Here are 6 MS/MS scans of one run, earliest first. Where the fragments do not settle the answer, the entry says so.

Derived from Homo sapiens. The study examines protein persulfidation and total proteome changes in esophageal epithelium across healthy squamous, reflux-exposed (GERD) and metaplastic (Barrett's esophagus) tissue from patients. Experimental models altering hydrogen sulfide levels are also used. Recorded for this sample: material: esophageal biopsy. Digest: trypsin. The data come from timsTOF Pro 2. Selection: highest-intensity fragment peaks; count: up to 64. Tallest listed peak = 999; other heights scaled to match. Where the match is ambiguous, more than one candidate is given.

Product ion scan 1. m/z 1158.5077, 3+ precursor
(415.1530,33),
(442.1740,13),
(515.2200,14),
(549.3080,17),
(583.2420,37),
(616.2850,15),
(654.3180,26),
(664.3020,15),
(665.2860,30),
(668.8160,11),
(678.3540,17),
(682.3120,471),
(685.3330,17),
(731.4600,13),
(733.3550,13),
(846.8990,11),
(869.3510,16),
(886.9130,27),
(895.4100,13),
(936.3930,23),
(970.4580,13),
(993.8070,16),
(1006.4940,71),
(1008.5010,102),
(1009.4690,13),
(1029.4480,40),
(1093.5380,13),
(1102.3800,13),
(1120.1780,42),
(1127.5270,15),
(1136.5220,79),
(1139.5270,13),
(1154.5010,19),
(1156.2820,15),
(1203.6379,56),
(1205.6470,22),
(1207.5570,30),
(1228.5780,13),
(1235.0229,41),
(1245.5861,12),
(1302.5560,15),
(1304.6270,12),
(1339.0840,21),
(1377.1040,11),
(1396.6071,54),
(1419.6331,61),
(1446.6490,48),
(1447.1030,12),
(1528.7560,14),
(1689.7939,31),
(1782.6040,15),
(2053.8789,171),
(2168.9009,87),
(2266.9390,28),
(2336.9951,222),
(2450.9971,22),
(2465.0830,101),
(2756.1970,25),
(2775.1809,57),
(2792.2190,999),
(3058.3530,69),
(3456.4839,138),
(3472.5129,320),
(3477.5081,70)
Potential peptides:
1) GGQGDPAVPTQQPADPST[Phospho]PEQQNSPSGSEQFVR: medium
2) GGQGDPAVPTQQPADPS[Phospho]TPEQQNSPSGSEQFVR: very low
The peaks do not settle the modification site.
Protein match: Zinc finger protein 185 (ZNF185, O15231); Observed mass: 3472.501 Da
Ions assigned under the best match:
(415.1530,33) b5,
(442.1740,13) ?,
(515.2200,14) ?,
(549.3080,17) y4,
(583.2420,37) b7,
(616.2850,15) ?,
(654.3180,26) a8,
(664.3020,15) b8-H2O,
(665.2860,30) b8-NH3,
(668.8160,11) ?,
(678.3540,17) y5,
(682.3120,471) b8,
(685.3330,17) ?,
(731.4600,13) ?,
(733.3550,13) ?,
(846.8990,11) ?,
(869.3510,16) ?,
(886.9130,27) y16-H3PO4 2+,
(895.4100,13) ?,
(936.3930,23) ?,
(970.4580,13) ?,
(993.8070,16) ?,
(1006.4940,71) y9,
(1008.5010,102) ?,
(1009.4690,13) ?,
(1029.4480,40) ?,
(1093.5380,13) y10,
(1102.3800,13) ?,
(1120.1780,42) ?,
(1127.5270,15) ?,
(1136.5220,79) b12,
(1139.5270,13) ?,
(1154.5010,19) ?,
(1156.2820,15) ?,
(1203.6379,56) ?,
(1205.6470,22) ?,
(1207.5570,30) y11,
(1228.5780,13) ?,
(1235.0229,41) ?,
(1245.5861,12) ?,
(1302.5560,15) ?,
(1304.6270,12) b14,
(1339.0840,21) y24-H2O 2+,
(1377.1040,11) ?,
(1396.6071,54) y25 2+,
(1419.6331,61) b15,
(1446.6490,48) y13-NH3,
(1447.1030,12) ?,
(1528.7560,14) ?,
(1689.7939,31) y15,
(1782.6040,15) ?,
(2053.8789,171) ?,
(2168.9009,87) ?,
(2266.9390,28) b22,
(2336.9951,222) ?,
(2450.9971,22) b24-NH3,
(2465.0830,101) ?,
(2756.1970,25) ?,
(2775.1809,57) y25-NH3,
(2792.2190,999) y25,
(3058.3530,69) ?,
(3456.4839,138) ?,
(3472.5129,320) ?,
(3477.5081,70) ?

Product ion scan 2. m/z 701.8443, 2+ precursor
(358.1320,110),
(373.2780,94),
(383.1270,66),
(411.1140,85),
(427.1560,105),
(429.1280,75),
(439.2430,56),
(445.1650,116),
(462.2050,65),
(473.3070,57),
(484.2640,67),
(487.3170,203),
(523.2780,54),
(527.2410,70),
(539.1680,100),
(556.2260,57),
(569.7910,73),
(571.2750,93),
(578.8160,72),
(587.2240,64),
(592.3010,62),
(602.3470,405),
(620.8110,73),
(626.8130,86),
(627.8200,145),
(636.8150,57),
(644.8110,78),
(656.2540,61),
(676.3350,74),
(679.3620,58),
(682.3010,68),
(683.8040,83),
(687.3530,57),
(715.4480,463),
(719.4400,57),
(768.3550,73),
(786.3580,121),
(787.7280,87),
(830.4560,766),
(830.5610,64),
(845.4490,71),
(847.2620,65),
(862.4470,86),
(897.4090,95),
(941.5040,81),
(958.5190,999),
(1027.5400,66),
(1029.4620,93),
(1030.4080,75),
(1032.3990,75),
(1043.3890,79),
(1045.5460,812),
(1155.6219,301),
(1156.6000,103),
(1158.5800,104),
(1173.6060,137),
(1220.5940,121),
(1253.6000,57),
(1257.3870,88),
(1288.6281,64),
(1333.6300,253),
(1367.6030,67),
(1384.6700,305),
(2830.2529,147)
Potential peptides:
1) NN[Deamidated]QSQDLDNLIK: fairly high
2) N[Deamidated]NQSQDLDNLIK: very low
The peaks do not settle the modification site.
Molecular formula: C57H95N17O24; Bonds covered: 8 of 11; Protein match: Sciellin (SCEL, O95171); Observed mass: 1401.674 Da
Ions assigned under the best match:
(358.1320,110) b3,
(373.2780,94) y3,
(383.1270,66) ?,
(411.1140,85) ?,
(427.1560,105) b4-H2O,
(429.1280,75) ?,
(439.2430,56) ?,
(445.1650,116) b4,
(462.2050,65) ?,
(473.3070,57) ?,
(484.2640,67) ?,
(487.3170,203) y4,
(523.2780,54) y9 2+,
(527.2410,70) ?,
(539.1680,100) ?,
(556.2260,57) ?,
(569.7910,73) ?,
(571.2750,93) ?,
(578.8160,72) ?,
(587.2240,64) ?,
(592.3010,62) ?,
(602.3470,405) y5,
(620.8110,73) ?,
(626.8130,86) ?,
(627.8200,145) ?,
(636.8150,57) ?,
(644.8110,78) y11 2+,
(656.2540,61) ?,
(676.3350,74) ?,
(679.3620,58) ?,
(682.3010,68) ?,
(683.8040,83) ?,
(687.3530,57) ?,
(715.4480,463) ?,
(719.4400,57) ?,
(768.3550,73) ?,
(786.3580,121) ?,
(787.7280,87) ?,
(830.4560,766) y7,
(830.5610,64) ?,
(845.4490,71) ?,
(847.2620,65) ?,
(862.4470,86) ?,
(897.4090,95) ?,
(941.5040,81) ?,
(958.5190,999) y8,
(1027.5400,66) y9-H2O,
(1029.4620,93) ?,
(1030.4080,75) b9,
(1032.3990,75) ?,
(1043.3890,79) ?,
(1045.5460,812) y9,
(1155.6219,301) ?,
(1156.6000,103) ?,
(1158.5800,104) ?,
(1173.6060,137) y10,
(1220.5940,121) ?,
(1253.6000,57) ?,
(1257.3870,88) ?,
(1288.6281,64) y11,
(1333.6300,253) ?,
(1367.6030,67) ?,
(1384.6700,305) ?,
(2830.2529,147) ?

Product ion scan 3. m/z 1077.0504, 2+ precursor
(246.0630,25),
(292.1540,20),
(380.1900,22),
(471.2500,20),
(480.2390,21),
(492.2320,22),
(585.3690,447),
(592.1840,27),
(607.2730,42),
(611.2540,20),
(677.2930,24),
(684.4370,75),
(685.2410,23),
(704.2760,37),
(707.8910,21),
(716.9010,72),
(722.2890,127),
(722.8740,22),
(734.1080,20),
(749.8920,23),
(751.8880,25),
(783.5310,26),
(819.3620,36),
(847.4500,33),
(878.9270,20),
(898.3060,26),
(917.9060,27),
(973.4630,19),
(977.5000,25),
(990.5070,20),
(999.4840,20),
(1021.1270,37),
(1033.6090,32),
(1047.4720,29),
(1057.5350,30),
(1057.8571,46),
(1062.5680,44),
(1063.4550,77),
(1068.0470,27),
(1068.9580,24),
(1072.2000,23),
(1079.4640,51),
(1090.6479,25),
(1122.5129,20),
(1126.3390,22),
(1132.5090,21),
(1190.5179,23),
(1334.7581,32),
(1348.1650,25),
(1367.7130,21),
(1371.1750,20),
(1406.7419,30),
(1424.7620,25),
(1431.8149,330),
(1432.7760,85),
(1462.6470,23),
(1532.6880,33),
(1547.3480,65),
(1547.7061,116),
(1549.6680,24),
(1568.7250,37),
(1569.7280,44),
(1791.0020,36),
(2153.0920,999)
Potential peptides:
1) LSYQN[Deamidated]DPPFGSYVVPITVR: medium
2) LSYQ[Deamidated]NDPPFGSYVVPITVR: very low
The peaks do not settle the modification site.
Observed mass: 2152.086 Da
Ions assigned under the best match:
(246.0630,25) ?,
(292.1540,20) ?,
(380.1900,22) ?,
(471.2500,20) ?,
(480.2390,21) ?,
(492.2320,22) ?,
(585.3690,447) y5,
(592.1840,27) ?,
(607.2730,42) b5,
(611.2540,20) ?,
(677.2930,24) ?,
(684.4370,75) y6,
(685.2410,23) ?,
(704.2760,37) b6-H2O,
(707.8910,21) y13-NH3 2+,
(716.9010,72) ?,
(722.2890,127) b6,
(722.8740,22) ?,
(734.1080,20) ?,
(749.8920,23) ?,
(751.8880,25) ?,
(783.5310,26) ?,
(819.3620,36) b7,
(847.4500,33) ?,
(878.9270,20) ?,
(898.3060,26) ?,
(917.9060,27) ?,
(973.4630,19) ?,
(977.5000,25) ?,
(990.5070,20) ?,
(999.4840,20) ?,
(1021.1270,37) ?,
(1033.6090,32) y9,
(1047.4720,29) ?,
(1057.5350,30) ?,
(1057.8571,46) ?,
(1062.5680,44) ?,
(1063.4550,77) b9,
(1068.0470,27) parent-H2O 2+,
(1068.9580,24) ?,
(1072.2000,23) ?,
(1079.4640,51) ?,
(1090.6479,25) ?,
(1122.5129,20) ?,
(1126.3390,22) ?,
(1132.5090,21) ?,
(1190.5179,23) b11-NH3,
(1334.7581,32) y12,
(1348.1650,25) ?,
(1367.7130,21) ?,
(1371.1750,20) ?,
(1406.7419,30) ?,
(1424.7620,25) ?,
(1431.8149,330) y13,
(1432.7760,85) ?,
(1462.6470,23) ?,
(1532.6880,33) ?,
(1547.3480,65) ?,
(1547.7061,116) ?,
(1549.6680,24) ?,
(1568.7250,37) b14,
(1569.7280,44) b14 isotope,
(1791.0020,36) ?,
(2153.0920,999) parent

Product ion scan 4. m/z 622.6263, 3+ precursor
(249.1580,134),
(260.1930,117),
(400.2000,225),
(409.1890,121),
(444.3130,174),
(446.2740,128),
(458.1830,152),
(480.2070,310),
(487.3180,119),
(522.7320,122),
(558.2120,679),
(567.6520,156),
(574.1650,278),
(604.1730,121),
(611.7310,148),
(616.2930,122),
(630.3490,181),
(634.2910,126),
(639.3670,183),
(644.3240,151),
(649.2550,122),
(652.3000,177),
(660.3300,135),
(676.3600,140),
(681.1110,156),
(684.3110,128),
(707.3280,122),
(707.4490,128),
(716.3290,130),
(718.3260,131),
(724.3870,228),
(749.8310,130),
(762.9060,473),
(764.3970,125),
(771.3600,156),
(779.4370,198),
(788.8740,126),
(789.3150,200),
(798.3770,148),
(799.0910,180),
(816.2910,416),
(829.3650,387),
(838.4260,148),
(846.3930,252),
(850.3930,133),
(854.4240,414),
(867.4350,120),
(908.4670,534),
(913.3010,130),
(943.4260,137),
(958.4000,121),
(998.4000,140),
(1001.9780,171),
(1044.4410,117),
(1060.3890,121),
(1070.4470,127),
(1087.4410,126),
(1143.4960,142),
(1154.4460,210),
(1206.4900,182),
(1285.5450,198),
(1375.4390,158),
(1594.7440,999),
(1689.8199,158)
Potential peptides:
1) SAIYQLEEEYENLLK, carrying an aluminium ion in place of three protons (+23.958 Da) at an undetermined site: fairly high
Protein match: Desmoplakin (DSP, P15924); Observed mass: 1864.857 Da
Ions assigned:
(249.1580,134) ?,
(260.1930,117) y2,
(400.2000,225) ?,
(409.1890,121) ?,
(444.3130,174) ?,
(446.2740,128) ?,
(458.1830,152) ?,
(480.2070,310) ?,
(487.3180,119) y4,
(522.7320,122) ?,
(558.2120,679) internal YQLE[Cation:Al],
(567.6520,156) ?,
(574.1650,278) ?,
(604.1730,121) ?,
(611.7310,148) ?,
(616.2930,122) ?,
(630.3490,181) ?,
(634.2910,126) ?,
(639.3670,183) ?,
(644.3240,151) ?,
(649.2550,122) ?,
(652.3000,177) y10 2+,
(660.3300,135) ?,
(676.3600,140) b6,
(681.1110,156) ?,
(684.3110,128) ?,
(707.3280,122) y11-H2O 2+,
(707.4490,128) ?,
(716.3290,130) y11 2+,
(718.3260,131) ?,
(724.3870,228) ?,
(749.8310,130) ?,
(762.9060,473) ?,
(764.3970,125) ?,
(771.3600,156) ?,
(779.4370,198) y6,
(788.8740,126) y12-H2O 2+,
(789.3150,200) ?,
(798.3770,148) ?,
(799.0910,180) ?,
(816.2910,416) ?,
(829.3650,387) b7,
(838.4260,148) ?,
(846.3930,252) ?,
(850.3930,133) ?,
(854.4240,414) ?,
(867.4350,120) ?,
(908.4670,534) y7,
(913.3010,130) ?,
(943.4260,137) ?,
(958.4000,121) b8,
(998.4000,140) ?,
(1001.9780,171) ?,
(1044.4410,117) ?,
(1060.3890,121) ?,
(1070.4470,127) b9-NH3,
(1087.4410,126) b9,
(1143.4960,142) ?,
(1154.4460,210) ?,
(1206.4900,182) ?,
(1285.5450,198) ?,
(1375.4390,158) ?,
(1594.7440,999) y12,
(1689.8199,158) y13-H2O

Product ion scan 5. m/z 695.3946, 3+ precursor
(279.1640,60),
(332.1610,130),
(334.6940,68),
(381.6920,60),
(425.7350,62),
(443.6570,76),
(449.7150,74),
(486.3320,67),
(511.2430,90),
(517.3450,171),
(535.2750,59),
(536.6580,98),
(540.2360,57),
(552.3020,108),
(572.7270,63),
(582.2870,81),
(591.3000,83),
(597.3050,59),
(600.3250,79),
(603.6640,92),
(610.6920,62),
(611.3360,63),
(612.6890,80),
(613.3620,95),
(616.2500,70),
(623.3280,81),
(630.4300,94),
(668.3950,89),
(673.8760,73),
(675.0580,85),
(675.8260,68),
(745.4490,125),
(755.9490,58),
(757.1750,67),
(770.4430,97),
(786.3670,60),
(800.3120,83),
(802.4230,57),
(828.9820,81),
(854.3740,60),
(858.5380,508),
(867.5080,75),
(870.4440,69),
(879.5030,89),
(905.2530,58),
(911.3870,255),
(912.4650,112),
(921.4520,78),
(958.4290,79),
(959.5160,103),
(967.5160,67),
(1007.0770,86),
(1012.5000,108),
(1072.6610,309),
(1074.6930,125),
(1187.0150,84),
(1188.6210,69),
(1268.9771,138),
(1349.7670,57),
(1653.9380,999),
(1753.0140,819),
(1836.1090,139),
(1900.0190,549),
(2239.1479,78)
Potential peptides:
1) AIM[Oxidation]VKGVD[Dehydrated]EATIIDILTKR: very low
2) AIM[Oxidation]VKGVDE[Dehydrated]ATIIDILTKR: very low
The peaks do not settle the modification site.
Observed mass: 2083.162 Da
Ions assigned under the best match:
(279.1640,60) ?,
(332.1610,130) b3,
(334.6940,68) ?,
(381.6920,60) ?,
(425.7350,62) ?,
(443.6570,76) ?,
(449.7150,74) ?,
(486.3320,67) ?,
(511.2430,90) ?,
(517.3450,171) y4,
(535.2750,59) ?,
(536.6580,98) ?,
(540.2360,57) ?,
(552.3020,108) ?,
(572.7270,63) ?,
(582.2870,81) ?,
(591.3000,83) ?,
(597.3050,59) ?,
(600.3250,79) ?,
(603.6640,92) ?,
(610.6920,62) ?,
(611.3360,63) ?,
(612.6890,80) ?,
(613.3620,95) ?,
(616.2500,70) ?,
(623.3280,81) ?,
(630.4300,94) y5,
(668.3950,89) ?,
(673.8760,73) ?,
(675.0580,85) ?,
(675.8260,68) ?,
(745.4490,125) y6,
(755.9490,58) ?,
(757.1750,67) ?,
(770.4430,97) ?,
(786.3670,60) ?,
(800.3120,83) ?,
(802.4230,57) ?,
(828.9820,81) ?,
(854.3740,60) ?,
(858.5380,508) y7,
(867.5080,75) ?,
(870.4440,69) ?,
(879.5030,89) ?,
(905.2530,58) ?,
(911.3870,255) ?,
(912.4650,112) ?,
(921.4520,78) ?,
(958.4290,79) ?,
(959.5160,103) ?,
(967.5160,67) ?,
(1007.0770,86) y18 2+,
(1012.5000,108) b10,
(1072.6610,309) y9,
(1074.6930,125) ?,
(1187.0150,84) ?,
(1188.6210,69) ?,
(1268.9771,138) ?,
(1349.7670,57) ?,
(1653.9380,999) y15,
(1753.0140,819) y16,
(1836.1090,139) ?,
(1900.0190,549) y17,
(2239.1479,78) ?

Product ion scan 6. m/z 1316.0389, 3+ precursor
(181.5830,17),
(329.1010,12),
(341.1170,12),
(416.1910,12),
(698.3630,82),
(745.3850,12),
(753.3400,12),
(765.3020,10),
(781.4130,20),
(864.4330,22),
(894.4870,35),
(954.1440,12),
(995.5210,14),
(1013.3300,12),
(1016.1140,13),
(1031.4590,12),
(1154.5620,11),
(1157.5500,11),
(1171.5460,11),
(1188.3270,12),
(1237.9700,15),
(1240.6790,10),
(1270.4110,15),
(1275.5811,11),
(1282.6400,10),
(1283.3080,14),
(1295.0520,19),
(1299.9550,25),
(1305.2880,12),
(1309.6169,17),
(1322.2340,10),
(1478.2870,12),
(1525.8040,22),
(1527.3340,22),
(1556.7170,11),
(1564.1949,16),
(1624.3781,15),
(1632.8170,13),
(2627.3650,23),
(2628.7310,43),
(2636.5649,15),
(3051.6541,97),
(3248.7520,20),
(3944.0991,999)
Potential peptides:
1) AVDVAELPVPPGFPPIQGLEATKPTQQSLVGVLETAM[Oxidation]K picked at isotope +2: very low
2) AVDVAELPVPP[Oxidation]GFPPIQGLEATKPTQQSLVGVLETAMK picked at isotope +2: very low
The peaks do not settle the modification site.
Observed mass: 3945.095 Da (M+2 peak)
Ions assigned under the best match:
(181.5830,17) ?,
(329.1010,12) ?,
(341.1170,12) ?,
(416.1910,12) ?,
(698.3630,82) b7,
(745.3850,12) ?,
(753.3400,12) ?,
(765.3020,10) ?,
(781.4130,20) ?,
(864.4330,22) y8,
(894.4870,35) b9,
(954.1440,12) ?,
(995.5210,14) ?,
(1013.3300,12) ?,
(1016.1140,13) ?,
(1031.4590,12) ?,
(1154.5620,11) ?,
(1157.5500,11) ?,
(1171.5460,11) ?,
(1188.3270,12) ?,
(1237.9700,15) ?,
(1240.6790,10) ?,
(1270.4110,15) ?,
(1275.5811,11) ?,
(1282.6400,10) ?,
(1283.3080,14) ?,
(1295.0520,19) ?,
(1299.9550,25) ?,
(1305.2880,12) ?,
(1309.6169,17) ?,
(1322.2340,10) ?,
(1478.2870,12) ?,
(1525.8040,22) y29 2+,
(1527.3340,22) ?,
(1556.7170,11) ?,
(1564.1949,16) ?,
(1624.3781,15) ?,
(1632.8170,13) ?,
(2627.3650,23) ?,
(2628.7310,43) ?,
(2636.5649,15) ?,
(3051.6541,97) ?,
(3248.7520,20) ?,
(3944.0991,999) parent